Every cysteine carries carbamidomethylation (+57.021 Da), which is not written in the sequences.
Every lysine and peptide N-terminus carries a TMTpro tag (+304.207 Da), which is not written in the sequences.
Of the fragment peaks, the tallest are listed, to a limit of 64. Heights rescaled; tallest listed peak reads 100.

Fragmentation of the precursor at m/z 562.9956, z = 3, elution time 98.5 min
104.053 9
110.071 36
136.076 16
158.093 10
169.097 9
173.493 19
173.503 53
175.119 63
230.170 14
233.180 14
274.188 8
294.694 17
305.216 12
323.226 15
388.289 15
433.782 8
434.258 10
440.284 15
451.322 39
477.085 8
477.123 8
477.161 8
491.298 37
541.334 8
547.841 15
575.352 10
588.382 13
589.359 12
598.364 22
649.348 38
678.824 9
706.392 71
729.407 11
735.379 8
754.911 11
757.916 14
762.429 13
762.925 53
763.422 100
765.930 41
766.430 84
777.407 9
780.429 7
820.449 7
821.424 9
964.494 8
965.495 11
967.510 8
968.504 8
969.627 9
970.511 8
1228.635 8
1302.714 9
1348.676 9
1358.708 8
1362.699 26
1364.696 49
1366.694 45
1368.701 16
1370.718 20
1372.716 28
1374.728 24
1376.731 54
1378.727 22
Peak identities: 104.053 M immonium | 158.093 y1-NH3+ | 175.119 y1+ | 274.188 y2+ | 305.216 intact tag | 433.782 b2++ | 434.258 b1+ | 491.298 b3++ | 547.841 b4++ | 589.359 b5-H2O++ | 598.364 b5++ | 706.392 y6+ | 821.424 y7+
Possible sequences:
  EKDLTMSVR: 0.99
Modifications: only the fixed ones; Theoretical neutral mass: 1685.9631 Da; Protein: Mixed lineage kinase domain-like protein (Mlkl, Q9D2Y4); Protein positions: 287-295; Organism: Mus musculus; Observed mass: 1685.965 Da; Stretches of unproven order: M6-S7

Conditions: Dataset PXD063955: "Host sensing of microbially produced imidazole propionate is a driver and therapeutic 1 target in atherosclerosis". Sample origin: Mus musculus. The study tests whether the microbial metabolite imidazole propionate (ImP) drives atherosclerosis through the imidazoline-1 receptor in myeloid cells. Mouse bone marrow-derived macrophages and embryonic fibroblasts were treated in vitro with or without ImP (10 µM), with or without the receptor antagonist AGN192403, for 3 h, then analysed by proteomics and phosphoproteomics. Peptides were produced with trypsin as the protease. MS2 spectra: HCD, acquired on Orbitrap Fusion.